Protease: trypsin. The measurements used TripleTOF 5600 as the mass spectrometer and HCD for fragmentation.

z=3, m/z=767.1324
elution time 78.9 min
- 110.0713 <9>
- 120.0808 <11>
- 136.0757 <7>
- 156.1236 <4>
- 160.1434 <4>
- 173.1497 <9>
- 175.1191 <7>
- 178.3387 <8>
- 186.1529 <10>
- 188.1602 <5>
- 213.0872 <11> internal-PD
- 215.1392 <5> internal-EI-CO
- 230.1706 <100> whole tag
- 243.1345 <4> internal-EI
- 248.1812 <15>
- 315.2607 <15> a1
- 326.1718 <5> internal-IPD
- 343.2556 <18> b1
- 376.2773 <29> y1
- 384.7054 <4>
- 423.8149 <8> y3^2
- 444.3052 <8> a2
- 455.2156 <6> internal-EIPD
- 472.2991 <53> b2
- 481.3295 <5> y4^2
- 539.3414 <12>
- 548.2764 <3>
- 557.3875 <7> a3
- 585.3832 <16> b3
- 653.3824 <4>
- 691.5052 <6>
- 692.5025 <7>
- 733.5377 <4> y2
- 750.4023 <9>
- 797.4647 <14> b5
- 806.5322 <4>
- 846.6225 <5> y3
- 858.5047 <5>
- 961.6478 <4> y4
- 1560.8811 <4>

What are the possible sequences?
[TMT6plex]-IEIPDLELADDLK[TMT6plex]K[TMT6plex] 99%

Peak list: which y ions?
y1, y2, y3 and y4.